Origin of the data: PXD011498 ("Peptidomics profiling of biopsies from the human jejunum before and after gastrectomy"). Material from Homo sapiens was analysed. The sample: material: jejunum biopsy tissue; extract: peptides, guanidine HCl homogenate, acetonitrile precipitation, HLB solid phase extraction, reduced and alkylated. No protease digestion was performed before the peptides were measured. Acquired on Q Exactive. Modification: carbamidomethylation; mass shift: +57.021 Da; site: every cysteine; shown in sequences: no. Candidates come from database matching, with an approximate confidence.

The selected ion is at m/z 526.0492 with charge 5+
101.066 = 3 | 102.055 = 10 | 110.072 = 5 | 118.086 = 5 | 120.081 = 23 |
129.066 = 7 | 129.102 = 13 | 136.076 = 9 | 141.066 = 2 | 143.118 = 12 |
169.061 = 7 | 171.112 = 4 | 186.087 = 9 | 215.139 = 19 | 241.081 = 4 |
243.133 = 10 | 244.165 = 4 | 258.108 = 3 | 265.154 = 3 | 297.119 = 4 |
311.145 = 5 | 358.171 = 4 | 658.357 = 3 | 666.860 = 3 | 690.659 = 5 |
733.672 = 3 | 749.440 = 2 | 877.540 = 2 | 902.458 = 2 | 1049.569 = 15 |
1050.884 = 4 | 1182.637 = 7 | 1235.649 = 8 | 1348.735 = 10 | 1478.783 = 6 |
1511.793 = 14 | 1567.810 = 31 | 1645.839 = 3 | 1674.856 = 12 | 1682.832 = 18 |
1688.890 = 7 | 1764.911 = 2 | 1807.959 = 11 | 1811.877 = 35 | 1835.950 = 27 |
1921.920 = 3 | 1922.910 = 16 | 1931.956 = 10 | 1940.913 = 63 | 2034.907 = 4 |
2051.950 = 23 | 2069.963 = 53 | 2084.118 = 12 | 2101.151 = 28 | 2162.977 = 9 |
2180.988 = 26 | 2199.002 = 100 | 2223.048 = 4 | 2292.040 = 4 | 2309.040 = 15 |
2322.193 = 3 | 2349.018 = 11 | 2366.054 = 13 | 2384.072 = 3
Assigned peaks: Imm-E = 102.055; Imm-F = 120.081; internal-GQ = 186.087; a2 = 215.139; b2 = 243.133; internal-QE = 258.108; y17(3+) = 690.659; y18(3+) = 733.672; y6 = 749.440; y7 = 877.540; y10 = 1182.637; y13 = 1567.810; y14 = 1682.832; y15 = 1811.877; y16-H2O = 1922.910; y16 = 1940.913; y17-H2O = 2051.950; y17 = 2069.963; y18-H2O = 2180.988; y18 = 2199.002; y19-H2O = 2309.040; y20-H2O = 2366.054; y20 = 2384.072
Peptide call: LEGQEEEEDNRDSSMKLSFRAR
Probability: 90%
Mods: none
Monoisotopic mass: 2625.2089 Da
Error: +0.3 ppm
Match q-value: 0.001
Organism: Homo sapiens
Precursor neutral mass: 2625.210 Da
Order not fixed by the main ion series: L1-E2, G3-Q4, N10-D12, S13-M15, L17-R22